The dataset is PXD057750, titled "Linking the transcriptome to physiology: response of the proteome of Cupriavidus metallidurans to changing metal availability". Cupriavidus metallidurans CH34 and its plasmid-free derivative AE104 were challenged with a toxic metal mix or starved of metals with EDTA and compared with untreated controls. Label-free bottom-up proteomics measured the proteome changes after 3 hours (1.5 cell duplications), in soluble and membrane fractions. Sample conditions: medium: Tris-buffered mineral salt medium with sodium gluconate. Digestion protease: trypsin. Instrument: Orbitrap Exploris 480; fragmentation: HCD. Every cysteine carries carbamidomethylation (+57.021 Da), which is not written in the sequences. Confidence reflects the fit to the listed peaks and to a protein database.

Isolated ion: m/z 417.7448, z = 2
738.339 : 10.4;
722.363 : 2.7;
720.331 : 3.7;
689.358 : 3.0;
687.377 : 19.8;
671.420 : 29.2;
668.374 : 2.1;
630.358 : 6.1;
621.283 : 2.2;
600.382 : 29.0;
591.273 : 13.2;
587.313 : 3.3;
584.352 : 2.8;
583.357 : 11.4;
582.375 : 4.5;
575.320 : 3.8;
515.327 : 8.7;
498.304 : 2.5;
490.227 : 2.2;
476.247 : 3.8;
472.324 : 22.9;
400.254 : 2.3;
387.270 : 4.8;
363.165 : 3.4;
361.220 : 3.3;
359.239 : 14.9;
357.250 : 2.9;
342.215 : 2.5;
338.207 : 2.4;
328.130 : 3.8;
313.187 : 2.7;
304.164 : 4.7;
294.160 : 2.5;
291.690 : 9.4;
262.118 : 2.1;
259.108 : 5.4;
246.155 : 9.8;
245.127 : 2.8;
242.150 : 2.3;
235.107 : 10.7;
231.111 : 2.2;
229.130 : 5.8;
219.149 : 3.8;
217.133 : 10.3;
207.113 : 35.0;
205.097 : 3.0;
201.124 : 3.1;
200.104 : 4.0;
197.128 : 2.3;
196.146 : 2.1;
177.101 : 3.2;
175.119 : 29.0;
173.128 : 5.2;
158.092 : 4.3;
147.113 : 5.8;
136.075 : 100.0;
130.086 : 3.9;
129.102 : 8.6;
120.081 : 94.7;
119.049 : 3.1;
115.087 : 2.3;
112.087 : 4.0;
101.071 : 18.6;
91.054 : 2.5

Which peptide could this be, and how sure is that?
YAQLLAR (confidence 99%)

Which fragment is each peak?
{"y1": 175.119, "y2": 246.155, "y3": 359.239, "y4": 472.324, "y5": 600.382, "y6": 671.420, "b2": 235.107, "b3": 363.165, "b4": 476.247, "y1-NH3": 158.092, "y2-NH3": 229.130, "y3-NH3": 342.215, "y5-NH3": 583.357, "a2": 207.113, "internal AQ": 200.104, "internal QL": 242.150, "internal AQL": 313.187, "Q immonium": 101.071, "R-NH3 immonium": 112.087, "Y immonium": 136.075}

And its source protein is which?
Phosphate acetyltransferase (Phosphotransacetylase) (ptb, Q1LQX7), residues 10 to 16.

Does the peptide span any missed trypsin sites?
No missed sites.

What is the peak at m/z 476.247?
The ion observed at m/z 476.247 is b4. It represents the first 4 residues (YAQL), charge 1+.